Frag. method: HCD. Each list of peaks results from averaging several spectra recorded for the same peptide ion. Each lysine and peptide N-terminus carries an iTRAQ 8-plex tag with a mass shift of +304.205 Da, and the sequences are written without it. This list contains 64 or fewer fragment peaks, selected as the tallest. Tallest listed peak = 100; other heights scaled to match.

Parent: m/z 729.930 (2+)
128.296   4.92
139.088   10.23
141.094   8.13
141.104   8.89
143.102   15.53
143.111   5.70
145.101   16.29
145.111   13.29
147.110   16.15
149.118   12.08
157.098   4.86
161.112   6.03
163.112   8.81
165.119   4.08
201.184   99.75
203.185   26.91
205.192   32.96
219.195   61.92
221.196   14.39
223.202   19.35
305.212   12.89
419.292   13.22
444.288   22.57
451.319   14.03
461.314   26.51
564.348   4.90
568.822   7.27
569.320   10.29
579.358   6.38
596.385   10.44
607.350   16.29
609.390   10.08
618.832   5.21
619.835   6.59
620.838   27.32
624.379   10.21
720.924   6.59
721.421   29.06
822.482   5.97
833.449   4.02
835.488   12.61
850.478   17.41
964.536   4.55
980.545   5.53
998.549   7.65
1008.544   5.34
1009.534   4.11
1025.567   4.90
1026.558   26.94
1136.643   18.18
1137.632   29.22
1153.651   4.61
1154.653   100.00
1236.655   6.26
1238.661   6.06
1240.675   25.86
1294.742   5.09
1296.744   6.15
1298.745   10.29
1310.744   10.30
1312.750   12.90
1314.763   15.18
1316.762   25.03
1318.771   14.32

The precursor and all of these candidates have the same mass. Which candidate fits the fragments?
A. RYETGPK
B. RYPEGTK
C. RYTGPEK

The answer is B. Matched b and y ion counts: 6 for A, 8 for B and 6 for C.

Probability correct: 99%
Peak assignments: 461.314 -> b1, 850.478 -> b4, 607.350 -> b2-17, 451.319 -> y1, 305.212 -> whole tag, 835.488 -> y5, 596.385 -> a2, 624.379 -> b2, 609.390 -> y3, 998.549 -> y6, 720.924 -> parent-18(2+), 822.482 -> a4, 980.545 -> y6-18, 1008.544 -> b6, 1009.534 -> b6 13C, 833.449 -> b4-17